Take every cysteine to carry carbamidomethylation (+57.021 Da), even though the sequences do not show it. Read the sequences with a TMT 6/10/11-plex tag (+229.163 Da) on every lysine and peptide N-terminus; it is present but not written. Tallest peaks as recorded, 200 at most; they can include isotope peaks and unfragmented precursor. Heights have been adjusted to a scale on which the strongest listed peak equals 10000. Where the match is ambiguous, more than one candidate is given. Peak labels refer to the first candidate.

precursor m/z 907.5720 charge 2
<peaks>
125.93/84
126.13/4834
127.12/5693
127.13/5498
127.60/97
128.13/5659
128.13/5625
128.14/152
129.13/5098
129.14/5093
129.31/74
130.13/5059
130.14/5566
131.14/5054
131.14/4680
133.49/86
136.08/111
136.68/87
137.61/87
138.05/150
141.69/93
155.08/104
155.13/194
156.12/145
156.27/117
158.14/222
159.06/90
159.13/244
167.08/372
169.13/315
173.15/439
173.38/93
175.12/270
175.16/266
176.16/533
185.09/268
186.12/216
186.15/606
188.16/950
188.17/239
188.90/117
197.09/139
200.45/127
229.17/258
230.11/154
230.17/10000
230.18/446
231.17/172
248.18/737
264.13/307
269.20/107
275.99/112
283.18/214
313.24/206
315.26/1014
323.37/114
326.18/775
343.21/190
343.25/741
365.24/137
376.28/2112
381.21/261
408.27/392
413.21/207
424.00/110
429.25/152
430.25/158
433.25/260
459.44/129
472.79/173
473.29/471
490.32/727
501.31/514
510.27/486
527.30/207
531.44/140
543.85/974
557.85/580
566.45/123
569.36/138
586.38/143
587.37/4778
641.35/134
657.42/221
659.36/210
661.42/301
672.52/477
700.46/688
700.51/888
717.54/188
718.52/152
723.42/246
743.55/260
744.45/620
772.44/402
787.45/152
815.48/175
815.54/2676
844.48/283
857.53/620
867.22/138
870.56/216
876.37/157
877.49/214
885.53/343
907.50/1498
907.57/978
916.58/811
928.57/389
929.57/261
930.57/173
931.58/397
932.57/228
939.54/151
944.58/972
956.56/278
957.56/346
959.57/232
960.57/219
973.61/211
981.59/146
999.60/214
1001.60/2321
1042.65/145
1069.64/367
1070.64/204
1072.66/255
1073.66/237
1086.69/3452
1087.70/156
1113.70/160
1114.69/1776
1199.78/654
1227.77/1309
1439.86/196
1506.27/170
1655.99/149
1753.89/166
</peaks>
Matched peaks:
* 230.17 = tag ion
* 127.12 = tag reporter
* 128.13 = tag reporter
* 128.13 = tag reporter
* 130.14 = tag reporter
* 127.13 = tag reporter
* 129.13 = tag reporter
* 129.14 = tag reporter
* 130.13 = tag reporter
* 131.14 = tag reporter
* 126.13 = tag reporter
* 587.37 = y3
* 131.14 = tag reporter
* 1086.69 = a6
* 815.54 = b3
* 1001.60 = b5
* 376.28 = y1
* 1114.69 = b6
* 1227.77 = b7
* 315.26 = a1
* 907.57 = parent++
* 944.58 = b4
* 700.51 = b2
* 916.58 = a4
* 343.25 = b1
* 490.32 = y2
* 700.46 = y4
* 1199.78 = a7
* 557.85 = b6++
* 501.31 = b5++
* 672.52 = a2
* 473.29 = y2-NH3
* 870.56 = y6
* 999.60 = y7
* 973.61 = a5
* 659.36 = int KDEG
* 231.17 = tag ion isotope
* 1087.70 = a6 isotope
* 128.14 = tag reporter
* 981.59 = y7-H2O
* 569.36 = y3-H2O
Plausible peptides: {"LKDEGLLPNK": "very high, 99%"}
Mass error: +0.7 ppm
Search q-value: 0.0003
From protein: Leucine carboxyl methyltransferase 1 (Lcmt1, Q6P4Z6)
Species: Rattus norvegicus
Residues whose order the peaks leave open: none

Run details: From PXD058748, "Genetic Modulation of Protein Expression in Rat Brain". Sample organism: Rattus norvegicus. Recorded for this sample: material: whole brain. Protease used: trypsin. The instrument was Orbitrap Fusion, and the fragmentation method was HCD.